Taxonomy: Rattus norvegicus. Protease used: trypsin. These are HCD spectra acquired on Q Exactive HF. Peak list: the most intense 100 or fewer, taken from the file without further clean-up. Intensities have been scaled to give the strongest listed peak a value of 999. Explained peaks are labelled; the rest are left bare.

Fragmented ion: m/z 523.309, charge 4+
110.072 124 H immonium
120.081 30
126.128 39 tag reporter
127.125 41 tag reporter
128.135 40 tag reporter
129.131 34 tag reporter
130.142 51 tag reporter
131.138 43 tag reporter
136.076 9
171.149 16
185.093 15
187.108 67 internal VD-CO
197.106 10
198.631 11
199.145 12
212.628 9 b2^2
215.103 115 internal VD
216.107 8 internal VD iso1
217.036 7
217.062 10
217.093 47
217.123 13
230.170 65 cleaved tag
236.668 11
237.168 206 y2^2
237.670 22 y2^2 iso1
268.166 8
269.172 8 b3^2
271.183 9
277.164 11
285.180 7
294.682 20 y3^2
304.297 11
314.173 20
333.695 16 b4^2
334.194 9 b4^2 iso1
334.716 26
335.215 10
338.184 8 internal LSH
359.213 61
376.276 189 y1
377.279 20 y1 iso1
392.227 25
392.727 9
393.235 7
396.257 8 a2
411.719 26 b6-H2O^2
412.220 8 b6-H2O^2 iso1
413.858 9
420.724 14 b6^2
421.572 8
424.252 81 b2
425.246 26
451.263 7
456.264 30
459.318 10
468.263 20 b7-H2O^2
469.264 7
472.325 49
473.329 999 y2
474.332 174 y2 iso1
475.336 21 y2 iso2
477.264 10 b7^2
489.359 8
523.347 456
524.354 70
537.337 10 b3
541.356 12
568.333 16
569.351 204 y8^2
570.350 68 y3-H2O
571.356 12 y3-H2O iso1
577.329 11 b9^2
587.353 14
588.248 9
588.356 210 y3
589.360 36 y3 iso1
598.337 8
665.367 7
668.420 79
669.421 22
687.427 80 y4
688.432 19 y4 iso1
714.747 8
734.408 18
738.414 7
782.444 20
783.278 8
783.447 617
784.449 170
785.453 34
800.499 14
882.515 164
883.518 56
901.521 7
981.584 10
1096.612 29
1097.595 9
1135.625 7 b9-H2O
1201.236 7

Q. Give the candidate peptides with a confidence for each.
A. [+229.1629]-GHLESSLLSHLVDPK[+229.1629], 99%

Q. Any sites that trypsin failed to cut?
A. No, none.

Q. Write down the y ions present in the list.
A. y1, y2, y3, y4 and y8.